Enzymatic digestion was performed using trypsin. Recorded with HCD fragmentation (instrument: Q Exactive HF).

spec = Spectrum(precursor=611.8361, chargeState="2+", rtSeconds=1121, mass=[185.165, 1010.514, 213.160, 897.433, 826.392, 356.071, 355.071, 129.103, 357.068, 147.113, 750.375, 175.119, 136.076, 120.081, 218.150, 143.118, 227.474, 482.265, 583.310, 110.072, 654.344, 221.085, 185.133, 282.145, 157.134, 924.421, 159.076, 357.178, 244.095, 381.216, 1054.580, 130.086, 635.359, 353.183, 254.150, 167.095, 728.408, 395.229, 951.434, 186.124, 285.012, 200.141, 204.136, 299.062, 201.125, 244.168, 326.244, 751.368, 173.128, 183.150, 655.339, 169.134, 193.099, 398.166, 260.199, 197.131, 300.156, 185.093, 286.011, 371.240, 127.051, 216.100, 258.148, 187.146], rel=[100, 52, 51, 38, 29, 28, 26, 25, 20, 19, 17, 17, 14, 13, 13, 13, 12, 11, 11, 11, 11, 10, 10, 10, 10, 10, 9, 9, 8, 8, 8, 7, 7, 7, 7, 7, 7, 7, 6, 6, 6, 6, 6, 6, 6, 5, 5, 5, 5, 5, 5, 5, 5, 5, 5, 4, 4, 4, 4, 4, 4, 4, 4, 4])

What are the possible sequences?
{"LVLAD(cam)ATTYAK": "highly likely"}

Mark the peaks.
129.103 y1-H2O; 130.086 y1-NH3; 136.076 imm Y; 147.113 y1; 185.165 a2; 200.141 y2-H2O; 201.125 y2-NH3; 213.160 b2; 216.100 internal AD(cam)-CO; 218.150 y2; 244.095 internal AD(cam); 326.244 b3; 357.178 internal LAD(cam); 381.216 y3; 482.265 y4; 583.310 y5; 654.344 y6; 826.392 y7; 897.433 y8; 1010.514 y9

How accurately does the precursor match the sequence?
The calculated m/z is 611.8375, so the error is -2.3 ppm.